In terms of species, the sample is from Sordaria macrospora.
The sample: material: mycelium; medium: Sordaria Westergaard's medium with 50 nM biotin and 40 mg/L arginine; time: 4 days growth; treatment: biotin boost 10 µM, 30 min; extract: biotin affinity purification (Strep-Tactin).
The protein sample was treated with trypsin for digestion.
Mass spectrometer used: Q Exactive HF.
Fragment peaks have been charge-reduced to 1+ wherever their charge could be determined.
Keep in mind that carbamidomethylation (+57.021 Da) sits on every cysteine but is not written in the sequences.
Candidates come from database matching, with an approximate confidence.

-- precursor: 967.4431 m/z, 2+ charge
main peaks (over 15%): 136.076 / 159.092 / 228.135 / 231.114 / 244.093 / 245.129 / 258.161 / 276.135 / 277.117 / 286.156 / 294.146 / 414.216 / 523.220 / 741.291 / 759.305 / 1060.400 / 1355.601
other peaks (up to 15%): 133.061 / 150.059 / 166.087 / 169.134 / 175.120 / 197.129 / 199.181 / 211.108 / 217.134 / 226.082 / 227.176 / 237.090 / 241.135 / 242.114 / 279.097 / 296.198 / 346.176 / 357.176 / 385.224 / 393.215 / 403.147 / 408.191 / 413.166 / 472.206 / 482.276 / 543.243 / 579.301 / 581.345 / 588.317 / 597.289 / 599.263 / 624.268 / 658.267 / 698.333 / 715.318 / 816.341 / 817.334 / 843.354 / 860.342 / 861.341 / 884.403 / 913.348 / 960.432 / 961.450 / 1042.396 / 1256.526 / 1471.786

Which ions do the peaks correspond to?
{"y1+ +F": 166.087, "y2+ +Q": 294.146, "y3+ +V": 393.215, "y4+ +W": 579.301, "b2+ +DQ": 244.093, "b3+ +L": 357.176, "b4+ +D": 472.206, "b5+ +A": 543.243, "b6+ +D": 658.267, "b8+ +TG": 816.341, "b10+ +DE": 1060.400, "b12+ +PV": 1256.526, "b13+ +V": 1355.601, "y2-H2O+": 276.135, "y2-NH3+": 277.117, "b2-H2O+": 226.082, "b9-H2O+": 913.348, "b10-H2O+": 1042.396, "internal PV-CO": 169.134, "internal PV": 197.129, "internal VQ": 228.135, "internal VW-CO": 258.161, "internal VW": 286.156, "internal PVV": 296.198, "internal VVW": 385.224, "internal DADT": 403.147, "internal WVQ": 414.216, "internal PVVW": 482.276, "internal PVVWV": 581.345, "W immonium": 159.092}

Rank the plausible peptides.
* DQLDADTGDEPVVWVQF (almost certain, 99%)

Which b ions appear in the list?
b2, b3, b4, b5, b6, b8, b10, b12 and b13.

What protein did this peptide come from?
Amine oxidase (SMACR_08598, A0A8S8ZVK4), residues 655 to 671.

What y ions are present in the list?
y1, y2, y3 and y4.

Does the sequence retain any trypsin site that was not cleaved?
It has none.